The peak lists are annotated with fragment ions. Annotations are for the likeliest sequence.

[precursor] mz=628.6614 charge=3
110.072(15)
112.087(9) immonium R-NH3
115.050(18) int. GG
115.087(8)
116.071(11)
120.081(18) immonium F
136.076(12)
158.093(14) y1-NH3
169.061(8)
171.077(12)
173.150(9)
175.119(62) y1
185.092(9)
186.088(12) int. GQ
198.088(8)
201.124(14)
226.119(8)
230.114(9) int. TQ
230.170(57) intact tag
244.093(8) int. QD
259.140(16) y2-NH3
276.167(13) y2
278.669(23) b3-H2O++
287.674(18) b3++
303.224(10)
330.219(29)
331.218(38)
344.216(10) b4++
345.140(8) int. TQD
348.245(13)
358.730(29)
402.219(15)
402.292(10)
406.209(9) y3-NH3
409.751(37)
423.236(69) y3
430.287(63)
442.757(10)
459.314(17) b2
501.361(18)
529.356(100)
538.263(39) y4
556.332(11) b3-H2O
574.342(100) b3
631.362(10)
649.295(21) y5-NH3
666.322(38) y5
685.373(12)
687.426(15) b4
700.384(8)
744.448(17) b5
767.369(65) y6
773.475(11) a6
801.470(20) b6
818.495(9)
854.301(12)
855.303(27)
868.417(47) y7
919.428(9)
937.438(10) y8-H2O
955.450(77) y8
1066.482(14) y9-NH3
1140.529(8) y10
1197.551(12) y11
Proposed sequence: TK(tmt)DLGGQSTTQDFTR
Probability correct: 99%
Calculated mass: 1882.9588 Da; Explained intensity: 61%; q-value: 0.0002; From protein: Isocitric dehydrogenase subunit beta (Idh3b, Q9VD58); Protein's organism: Drosophila melanogaster; Neutral mass: 1882.962 Da

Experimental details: Origin (species): Drosophila melanogaster. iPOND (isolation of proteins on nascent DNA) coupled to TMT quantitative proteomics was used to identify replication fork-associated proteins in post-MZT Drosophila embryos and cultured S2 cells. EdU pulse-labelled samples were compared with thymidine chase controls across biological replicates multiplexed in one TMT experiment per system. The sample: extract: iPOND streptavidin pull-down of EdU-labelled nascent chromatin; multiplexed conditions: EdU pulse and thymidine chase replicates. Proteins were digested with trypsin. Fragmentation by HCD.